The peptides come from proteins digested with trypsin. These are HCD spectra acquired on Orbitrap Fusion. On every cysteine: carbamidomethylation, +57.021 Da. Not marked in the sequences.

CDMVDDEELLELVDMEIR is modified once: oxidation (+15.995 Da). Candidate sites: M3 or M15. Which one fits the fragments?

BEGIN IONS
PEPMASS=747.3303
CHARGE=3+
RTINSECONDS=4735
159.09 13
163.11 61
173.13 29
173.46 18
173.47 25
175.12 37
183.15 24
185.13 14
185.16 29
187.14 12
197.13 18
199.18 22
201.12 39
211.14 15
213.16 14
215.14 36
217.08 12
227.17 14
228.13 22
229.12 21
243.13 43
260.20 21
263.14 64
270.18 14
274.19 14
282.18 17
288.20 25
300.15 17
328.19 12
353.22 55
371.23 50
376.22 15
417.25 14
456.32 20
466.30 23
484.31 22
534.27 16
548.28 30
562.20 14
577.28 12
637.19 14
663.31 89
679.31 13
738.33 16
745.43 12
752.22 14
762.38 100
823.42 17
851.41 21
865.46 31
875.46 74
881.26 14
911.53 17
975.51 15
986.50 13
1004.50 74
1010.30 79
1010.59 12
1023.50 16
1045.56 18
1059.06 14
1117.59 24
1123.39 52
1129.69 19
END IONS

When tested against y5+ at 663.31, y6+ at 762.38 and b8+ at 1010.30, the placement at M3 holds and the placement at M15 does not. The position is M3, as in CDM[Oxidation]VDDEELLELVDMEIR.

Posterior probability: 0.99
What each peak is:
762.38 y6+
663.31 y5+
1010.30 b8+
1004.50 y8+
875.46 y7+
1123.39 b9+
175.12 y1+
548.28 y4+
288.20 y2+
1117.59 y9+
417.25 y3+
637.19 b5+
881.26 b7+
752.22 b6+
986.50 y8-H2O+
328.19 internal-LVD